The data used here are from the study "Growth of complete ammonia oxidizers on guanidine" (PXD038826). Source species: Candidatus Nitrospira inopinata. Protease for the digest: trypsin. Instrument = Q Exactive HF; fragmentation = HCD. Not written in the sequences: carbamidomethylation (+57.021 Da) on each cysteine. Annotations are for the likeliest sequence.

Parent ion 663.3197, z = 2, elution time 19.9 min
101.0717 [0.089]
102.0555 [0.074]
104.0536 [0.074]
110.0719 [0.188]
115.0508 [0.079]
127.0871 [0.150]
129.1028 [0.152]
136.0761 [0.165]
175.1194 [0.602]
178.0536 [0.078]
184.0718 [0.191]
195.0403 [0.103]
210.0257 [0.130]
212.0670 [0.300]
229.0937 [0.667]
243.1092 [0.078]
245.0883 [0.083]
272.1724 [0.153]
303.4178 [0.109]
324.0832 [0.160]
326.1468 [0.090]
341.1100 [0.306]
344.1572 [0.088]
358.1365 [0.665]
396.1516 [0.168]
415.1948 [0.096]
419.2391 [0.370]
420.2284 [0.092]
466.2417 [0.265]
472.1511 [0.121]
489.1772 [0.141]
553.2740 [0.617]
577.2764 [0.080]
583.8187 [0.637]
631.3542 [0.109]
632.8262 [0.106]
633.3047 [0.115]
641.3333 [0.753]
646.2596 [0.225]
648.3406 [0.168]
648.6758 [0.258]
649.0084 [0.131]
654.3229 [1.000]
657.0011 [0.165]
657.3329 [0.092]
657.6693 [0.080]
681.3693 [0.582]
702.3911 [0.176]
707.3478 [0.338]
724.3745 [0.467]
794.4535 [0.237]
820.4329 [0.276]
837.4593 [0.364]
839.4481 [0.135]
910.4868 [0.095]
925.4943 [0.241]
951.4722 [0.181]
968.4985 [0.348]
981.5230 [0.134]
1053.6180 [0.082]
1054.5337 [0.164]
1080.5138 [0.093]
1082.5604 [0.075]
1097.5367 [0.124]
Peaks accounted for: 102.0555 -> imm E, 104.0536 -> imm M, 136.0761 -> imm Y, 175.1194 -> y1, 212.0670 -> b2-NH3, 229.0937 -> b2, 341.1100 -> b3-NH3, 358.1365 -> b3, 466.2417 -> y4, 472.1511 -> b4-NH3, 489.1772 -> b4, 553.2740 -> y5, 707.3478 -> y6-NH3, 724.3745 -> y6, 820.4329 -> y7-NH3, 837.4593 -> y7, 951.4722 -> y8-NH3, 968.4985 -> y8, 1080.5138 -> y9-NH3, 1097.5367 -> y9
What it could be:
- NNEMIK[+43.0058]SGAYR (0.90)
Molecular formula: C54H88N18O19S | Backbone bonds with an ion: 7 of 10 | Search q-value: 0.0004 | Protein match: AMP-dependent synthetase and ligase (Modular protein) (NITINOP_2396, A0A0S4KVV5) | Protein positions: 931-941 | Observed mass: 1324.625 Da